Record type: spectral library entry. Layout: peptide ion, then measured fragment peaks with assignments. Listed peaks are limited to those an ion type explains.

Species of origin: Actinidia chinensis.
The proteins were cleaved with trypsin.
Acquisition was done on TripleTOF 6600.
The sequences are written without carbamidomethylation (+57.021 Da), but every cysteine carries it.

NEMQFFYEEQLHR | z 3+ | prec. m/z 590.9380
104.0550 16 immonium M
120.0801 26 immonium F
136.0767 42 immonium Y
216.0989 44 a2
226.0831 23 b2-18
244.0955 42 b2
407.1729 17 int. MQF
487.7341 16 y7^2
553.3175 20 y4
561.2772 16 y8^2
682.3615 36 y5
690.3339 12 y10-17^2
698.8390 19 y10^2
794.3719 23 y6-17
811.3990 29 y6
828.8760 14 y12^2
974.4686 42 y7
1121.5308 26 y8
1268.6089 100 y9
1527.7195 99 y11
Probability: 0.99